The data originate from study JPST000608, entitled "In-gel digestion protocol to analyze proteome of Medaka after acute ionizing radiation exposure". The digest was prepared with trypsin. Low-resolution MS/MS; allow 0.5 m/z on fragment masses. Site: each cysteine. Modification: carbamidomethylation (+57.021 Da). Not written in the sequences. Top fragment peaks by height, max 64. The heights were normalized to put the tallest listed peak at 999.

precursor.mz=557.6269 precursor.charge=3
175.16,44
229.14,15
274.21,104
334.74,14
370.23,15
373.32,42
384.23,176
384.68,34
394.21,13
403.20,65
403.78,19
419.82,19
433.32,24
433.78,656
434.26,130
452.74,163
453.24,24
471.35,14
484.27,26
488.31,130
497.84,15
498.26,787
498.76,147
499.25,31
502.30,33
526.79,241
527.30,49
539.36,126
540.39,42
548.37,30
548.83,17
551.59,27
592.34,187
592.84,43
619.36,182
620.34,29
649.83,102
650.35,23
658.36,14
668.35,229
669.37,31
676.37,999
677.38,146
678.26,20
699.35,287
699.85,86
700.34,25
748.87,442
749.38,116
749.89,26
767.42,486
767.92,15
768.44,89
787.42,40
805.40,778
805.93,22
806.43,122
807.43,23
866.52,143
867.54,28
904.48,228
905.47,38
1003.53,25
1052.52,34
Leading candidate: HVVFGQVVEGMDVVR - 99%
Modified residues: none | Formula: C74H119N21O21S | Error: -1.3 ppm | Intensity explained: 82% | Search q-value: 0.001 | Order not shown by the fragments: H1-Q6
Peak assignments: [(175.16, "y1"), (274.21, "y2"), (373.32, "y3"), (384.23, "b7^2+"), (403.20, "y7^2+"), (433.78, "b8^2+"), (452.74, "y8^2+"), (488.31, "y4"), (498.26, "b9^2+"), (502.30, "y9^2+"), (526.79, "b10^2+"), (592.34, "b11^2+"), (619.36, "y5"), (620.34, "y5 13C"), (649.83, "b12^2+"), (668.35, "b6 or y12^2+"), (676.37, "y6"), (677.38, "y6 13C"), (699.35, "b13^2+"), (748.87, "b14^2+"), (767.42, "b7 or y14^2+"), (787.42, "y7-H2O"), (805.40, "y7"), (866.52, "b8"), (867.54, "b8 13C"), (904.48, "y8"), (905.47, "y8 13C"), (1003.53, "y9"), (1052.52, "b10")]